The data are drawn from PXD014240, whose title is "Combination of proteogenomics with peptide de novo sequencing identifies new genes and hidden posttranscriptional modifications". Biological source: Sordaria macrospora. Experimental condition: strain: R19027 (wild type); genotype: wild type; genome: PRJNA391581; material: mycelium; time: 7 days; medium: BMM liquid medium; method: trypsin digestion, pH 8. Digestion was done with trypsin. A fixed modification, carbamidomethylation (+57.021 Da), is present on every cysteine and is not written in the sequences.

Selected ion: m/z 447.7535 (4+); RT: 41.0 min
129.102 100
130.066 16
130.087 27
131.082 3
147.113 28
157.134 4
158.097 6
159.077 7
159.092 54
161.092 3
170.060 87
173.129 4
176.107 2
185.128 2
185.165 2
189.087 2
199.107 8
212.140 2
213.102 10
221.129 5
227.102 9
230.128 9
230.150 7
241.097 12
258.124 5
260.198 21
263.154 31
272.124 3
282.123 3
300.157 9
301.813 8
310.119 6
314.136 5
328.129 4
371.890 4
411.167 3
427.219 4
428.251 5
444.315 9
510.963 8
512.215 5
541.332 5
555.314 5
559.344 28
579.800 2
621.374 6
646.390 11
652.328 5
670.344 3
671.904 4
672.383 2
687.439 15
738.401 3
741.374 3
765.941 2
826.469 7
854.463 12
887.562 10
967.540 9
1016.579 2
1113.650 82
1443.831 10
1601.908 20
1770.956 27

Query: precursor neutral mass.
In daltons, 1786.985, from (m/z − 1.00728) × 4.

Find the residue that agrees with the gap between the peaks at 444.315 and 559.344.
The gap amounts to 115.029; the matching residue is aspartate (D) at residue mass 115.027.

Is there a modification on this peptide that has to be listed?
No reportable modification.

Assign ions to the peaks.
147.113 [y1+ +K]; 260.198 [y2+ +L]; 444.315 [y4+ +AI]; 559.344 [y5+ +D]; 687.439 [y6+ +K]; 887.562 [y8+ +SL]; 1113.650 [y10+ +PE]; 371.890 [y10+++]; 621.374 [y11++ +K]; 671.904 [y12++ +T]; 1443.831 [y13+ +T]; 765.941 [y14++ +S]; 510.963 [y14+++]; 1601.908 [y15+ +A]; 258.124 [b2+ +WA]; 129.102 [y1-H2O+]; 130.087 [y1-NH3+]; 541.332 [y5-H2O+]; 230.128 [a2+]; 131.082 [int(AS-CO)]; 157.134 [int(AI-CO)]; 159.077 [int(AS)]; 161.092 [int(ST-CO)]; 185.128 [int(AI)]; 189.087 [int(ST)]; 199.107 [int(PE-CO)]; 212.140 [int(TK-H2O)]; 227.102 [int(PE)]; 230.150 [int(TK)]; 300.157 [int(DAI)]; 314.136 [int(PES)]; 427.219 [int(PESL)]; 428.251 [int(TTKP)]; 555.314 [int(PESLK)]; 670.344 [int(PESLKD)]; 159.092 [imm W]

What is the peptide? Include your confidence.
WASTTKPESLKDAILK [very high, 99%]

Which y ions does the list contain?
y1, y2, y4, y5, y6, y8, y10, y11, y12, y13, y14 and y15.